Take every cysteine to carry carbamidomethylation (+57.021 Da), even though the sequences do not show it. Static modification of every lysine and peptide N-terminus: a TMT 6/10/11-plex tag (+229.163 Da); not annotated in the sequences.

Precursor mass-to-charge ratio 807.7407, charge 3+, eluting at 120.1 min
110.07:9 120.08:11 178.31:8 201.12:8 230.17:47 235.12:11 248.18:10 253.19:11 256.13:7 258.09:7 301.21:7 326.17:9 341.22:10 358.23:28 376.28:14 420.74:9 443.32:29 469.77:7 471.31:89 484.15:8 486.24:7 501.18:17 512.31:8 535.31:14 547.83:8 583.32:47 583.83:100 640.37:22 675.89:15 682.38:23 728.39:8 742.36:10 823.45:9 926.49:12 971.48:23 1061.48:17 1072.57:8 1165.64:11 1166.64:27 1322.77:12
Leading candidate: AGLPCQDLEFVQFHPTGIY
Posterior probability: 70%
Other contenders: something else (confidence 30%)
Observed mass: 2420.200 Da
Explained peaks: immonium H (110.07) | immonium F (120.08) | intact tag (230.17) | internal-PTG (256.13) | b1+ (301.21) | b2+ (358.23) | a3+ (443.32) | b3+ (471.31) | internal-PCQD (501.18) | b5+ (728.39) | b7+ (971.48)

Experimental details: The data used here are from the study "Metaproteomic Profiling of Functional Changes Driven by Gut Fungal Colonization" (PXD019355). Sample: Mus musculus. Experimental condition: material: jejunal tissue. Digestion of the proteins employed trypsin. Fragment spectra were generated by HCD and measured on Orbitrap Fusion Lumos.